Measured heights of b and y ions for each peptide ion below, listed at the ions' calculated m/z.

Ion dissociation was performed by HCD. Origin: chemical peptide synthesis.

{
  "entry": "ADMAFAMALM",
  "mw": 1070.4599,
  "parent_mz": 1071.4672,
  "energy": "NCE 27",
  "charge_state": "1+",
  "mz": [263.142,318.112,334.180,389.149,536.217,607.254,683.326,738.295,809.332,922.416],
  "ab": [7,28,4,46,47,100,6,78,68,20],
  "assignment": ["y2","b3","y3","b4","b5","b6","y6","b7","b8","b9"]
}

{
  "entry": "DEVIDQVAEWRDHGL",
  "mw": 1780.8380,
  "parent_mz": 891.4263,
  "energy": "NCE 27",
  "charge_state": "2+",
  "mz": [245.077,326.182,344.145,457.229,597.310,663.315,719.857,769.392,783.390,797.368,825.879,912.432,983.469,1082.538,1210.596,1325.623,1341.643,1438.707],
  "ab": [91,17,100,21,26,28,44,25,67,54,37,38,98,52,29,71,41,42],
  "assignment": ["b2","y3","b3","b4","y5","y11 2+","y12 2+","y13 2+","y6","b13 2+","b14 2+","y7","y8","y9","y10","y11","b11","y12"]
}

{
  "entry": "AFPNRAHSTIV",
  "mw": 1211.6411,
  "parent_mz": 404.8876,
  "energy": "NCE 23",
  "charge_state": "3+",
  "mz": [118.086,219.113,231.170,397.706,441.222,491.746,497.775,548.288,571.309,982.485],
  "ab": [24,20,5,5,6,20,100,10,3,2],
  "assignment": ["y1","b2","y2","b7 2+","b8 2+","b9 2+","y9 2+","b10 2+","y10 2+","b9"]
}

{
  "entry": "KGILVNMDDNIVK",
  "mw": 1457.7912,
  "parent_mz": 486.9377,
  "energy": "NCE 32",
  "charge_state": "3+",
  "mz": [147.113,186.124,246.181,299.208,359.265,412.292,417.705,473.308,511.360,588.335,625.403,703.362,756.444,834.403,948.445,986.498,1100.541],
  "ab": [34,4,34,26,6,100,2,16,57,48,36,87,3,30,16,1,6],
  "assignment": ["y1","b2","y2","b3","y3","b4","y7 2+","y4","b5","y5","b6","y6","b7","y7","y8","b9","b10"]
}

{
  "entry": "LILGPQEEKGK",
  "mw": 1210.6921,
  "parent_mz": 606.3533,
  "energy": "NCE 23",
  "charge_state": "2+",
  "mz": [147.113,204.134,227.175,332.229,340.259,397.281,408.217,436.727,461.272,493.269,549.811,815.426,872.447,880.477,985.531],
  "ab": [1,4,43,4,9,4,5,8,3,100,7,20,47,2,46],
  "assignment": ["y1","y2","b2","y3","b3","b4","y7 2+","y8 2+","y4","y9 2+","y10 2+","y7","y8","b8","y9"]
}

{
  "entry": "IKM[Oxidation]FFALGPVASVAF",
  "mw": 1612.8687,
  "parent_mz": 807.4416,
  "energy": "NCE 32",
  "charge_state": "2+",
  "mz": [166.086,237.123,242.186,336.192,389.222,434.243,462.754,494.261,511.281,536.290,560.815,596.333,639.849,683.359,689.384,690.382,747.404,754.396,860.488,867.480,924.501,931.525,1021.554,1078.593,1120.622,1191.659,1278.692,1377.760,1448.797],
  "ab": [75,100,19,6,13,1,12,6,35,16,23,14,12,26,1,17,10,48,13,61,63,2,2,8,16,12,20,6,2],
  "assignment": ["y1","y2","b2","y3","b3","b7 2+","b8 2+","y5","b9 2+","b4","b10 2+","b11 2+","b12 2+","b5","b13 2+","y7","y8","b6","y9","b7","b8","y10","b9","y11","b10","b11","b12","b13","b14"]
}

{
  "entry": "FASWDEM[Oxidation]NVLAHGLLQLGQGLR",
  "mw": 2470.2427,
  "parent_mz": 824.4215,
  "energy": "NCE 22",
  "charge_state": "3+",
  "mz": [175.119,219.113,306.145,345.224,386.227,442.769,473.283,492.224,530.305,596.352,607.251,631.870,643.389,688.412,709.314,736.294,737.825,737.946,771.447,794.367,794.968,850.909,868.485,884.531,914.938,933.007,971.480,990.520,997.615,999.991,1054.637,1064.020,1083.560,1096.440,1127.076,1149.073,1162.594,1191.696,1209.525,1280.562],
  "ab": [7,56,29,8,2,6,4,8,27,11,11,10,14,23,7,2,3,5,19,11,7,11,17,18,10,34,8,100,2,2,7,3,47,3,87,2,7,3,2,2],
  "assignment": ["y1","b2","b3","y3","y7 2+","y8 2+","y4","b4","y5","y11 2+","b5","y12 2+","y6","y13 2+","b12 2+","b6","b13 2+","y14 2+","y7","b14 2+","y15 2+","b15 2+","y16 2+","y8","b16 2+","y17 2+","b17 2+","y18 2+","y9","b18 2+","y10","b19 2+","y19 2+","b9","y20 2+","b21 2+","y21 2+","y11","b10","b11"]
}

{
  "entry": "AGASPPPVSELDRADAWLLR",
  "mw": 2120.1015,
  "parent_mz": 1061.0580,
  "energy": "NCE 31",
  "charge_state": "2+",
  "mz": [129.066,175.119,200.103,287.135,288.203,384.188,401.287,481.241,587.366,614.844,658.404,677.362,764.394,773.430,820.941,844.468,869.468,893.436,917.460,917.994,961.510,997.029,1000.569,1025.539,1121.547,1228.680,1463.713,1534.750,1833.913,1946.997],
  "ab": [1,39,5,8,5,9,4,4,3,4,100,2,2,4,2,9,5,2,2,54,9,6,35,2,11,3,47,3,2,7],
  "assignment": ["b2","y1","b3","b4","y2","b5","y3","b6","y4","y10 2+","y5","b8","b9","y6","y14 2+","y7","y15 2+","b10","b18 2+","y16 2+","y17 2+","y18 2+","y8","y19 2+","b12","y10","b15","b16","b18","b19"]
}

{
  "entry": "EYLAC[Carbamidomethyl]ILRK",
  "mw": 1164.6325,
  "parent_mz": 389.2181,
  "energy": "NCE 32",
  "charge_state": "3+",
  "mz": [147.113,208.653,265.195,293.113,303.214,345.210,380.729,406.197,416.298,437.271,510.271,518.802,529.382,689.413,760.450,873.534],
  "ab": [9,1,4,3,16,85,88,1,71,26,1,1,100,85,57,1],
  "assignment": ["y1","y3 2+","y4 2+","b2","y2","y5 2+","y6 2+","b3","y3","y7 2+","b8 2+","y8 2+","y4","y5","y6","y7"]
}

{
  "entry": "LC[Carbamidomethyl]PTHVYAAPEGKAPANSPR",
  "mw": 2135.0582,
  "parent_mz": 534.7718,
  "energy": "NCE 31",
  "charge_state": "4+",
  "mz": [175.119,272.172,274.122,305.144,321.172,354.679,356.690,359.204,375.200,398.879,420.738,449.249,471.729,472.222,473.247,507.247,513.770,544.284,555.622,562.296,589.304,593.294,597.815,609.281,621.655,633.333,641.337,674.999,708.350,712.374,714.865,748.372,764.399,832.929,840.469,871.413,883.453,897.490,942.450,1013.487,1026.533,1123.585,1194.623],
  "ab": [1,3,42,4,21,3,7,3,18,1,3,16,2,2,7,1,5,11,22,62,10,2,17,7,54,13,100,15,4,44,35,1,17,7,3,1,2,10,3,4,3,6,1],
  "assignment": ["y1","y2","b2","b5 2+","y6 2+","b6 2+","y7 2+","y3","y11 3+","y12 3+","y8 2+","y9 2+","b8 2+","b4","y4","b9 2+","y10 2+","y5","y16 3+","y11 2+","y17 3+","b17 3+","y12 2+","b5","y18 3+","y13 2+","y6","y19 3+","b6","y7","y14 2+","b14 2+","y15 2+","y16 2+","y8","b7","y17 2+","y9","b8","b9","y10","y11","y12"]
}

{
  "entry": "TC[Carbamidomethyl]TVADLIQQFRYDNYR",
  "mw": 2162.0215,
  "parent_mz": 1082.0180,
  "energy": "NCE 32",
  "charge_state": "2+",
  "mz": [175.119,262.086,338.182,363.133,452.225,462.202,567.252,645.305,648.266,701.847,730.315,758.389,761.350,815.902,851.421,874.434,900.955,951.479,1289.602,1433.721,1711.811],
  "ab": [9,4,3,4,54,3,2,3,3,1,5,100,4,4,1,1,3,4,1,1,11],
  "assignment": ["y1","b2","y2","b3","y3","b4","y4","y9 2+","b6","y10 2+","y5","y11 2+","b7","y12 2+","y13 2+","b8","y14 2+","y15 2+","y9","b12","b14"]
}

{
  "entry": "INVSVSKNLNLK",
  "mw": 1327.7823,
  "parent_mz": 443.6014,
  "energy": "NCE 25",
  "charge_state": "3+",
  "mz": [147.113,228.134,260.197,301.187,327.203,365.235,374.240,408.751,414.235,421.740,458.285,487.324,501.801,535.304,551.335,600.335,601.367,608.356,728.430,729.462,816.494,842.473,915.562,955.557,1002.594,1069.600],
  "ab": [4,18,2,1,2,2,2,7,1,1,10,2,41,1,58,19,7,100,1,3,11,1,4,1,11,1],
  "assignment": ["y1","b2","y2","y5 2+","b3","y6 2+","y3","y7 2+","b4","b8 2+","y8 2+","y4","y9 2+","b10 2+","y10 2+","b6","y5","y11 2+","b7","y6","y7","b8","y8","b9","y9","b10"]
}